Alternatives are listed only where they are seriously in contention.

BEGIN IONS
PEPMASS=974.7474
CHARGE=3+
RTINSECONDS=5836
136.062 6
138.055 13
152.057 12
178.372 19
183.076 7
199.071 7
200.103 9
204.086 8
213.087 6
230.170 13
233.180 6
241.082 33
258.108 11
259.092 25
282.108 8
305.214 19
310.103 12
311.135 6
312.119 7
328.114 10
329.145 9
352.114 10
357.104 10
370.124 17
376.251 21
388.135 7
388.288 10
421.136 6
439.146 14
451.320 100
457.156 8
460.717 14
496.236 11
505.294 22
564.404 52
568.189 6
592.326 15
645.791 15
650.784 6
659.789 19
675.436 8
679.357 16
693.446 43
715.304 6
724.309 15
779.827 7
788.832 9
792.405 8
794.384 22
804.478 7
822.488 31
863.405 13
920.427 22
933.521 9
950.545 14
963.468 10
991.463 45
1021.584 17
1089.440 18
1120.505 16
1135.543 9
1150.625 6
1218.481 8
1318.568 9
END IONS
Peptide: [TMTpro]-AESSDS[Phospho]GAES[Phospho]EEEEAQEELK[TMTpro] (prob. 99%)
Elemental formula: C100[13C]14H184N24[15N]4O56P2
Error: -1.1 ppm
Share of listed intensity explained: 66%
Bonds covered: 14 of 19
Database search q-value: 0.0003
Precursor neutral mass: 2921.220 Da
Labelled peaks: 451.320 (y1); 564.404 (y2); 991.463 (b8-H3PO4); 693.446 (y3); 241.082 (internal-EE-H2O); 822.488 (y4); 259.092 (internal-EE); 505.294 (b2); 920.427 (b7-H3PO4); 794.384 (b5); 376.251 (b1); 305.214 (whole tag); 1089.440 (b8); 1021.584 (y6); 370.124 (internal-EEE-H2O); 1120.505 (b9-H3PO4); 679.357 (b4); 592.326 (b3); 950.545 (y5); 863.405 (b6-H3PO4); 258.108 (internal-QE); 933.521 (y5-NH3); 200.103 (internal-AQ); 329.145 (internal-EAQ); 1218.481 (b9); 675.436 (y3-H2O); 804.478 (y4-H2O); 388.135 (internal-EEE); 311.135 (internal-EAQ-H2O); 1150.625 (y7)

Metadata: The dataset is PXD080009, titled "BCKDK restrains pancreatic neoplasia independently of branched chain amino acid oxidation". Origin (species): Mus musculus. Recorded for this sample: material: pancreas tissue; extract: phosphopeptide enrichment (Fe-NTA). The enzyme used for digestion was trypsin. Note that the data were acquired on Orbitrap Fusion Lumos with HCD fragmentation.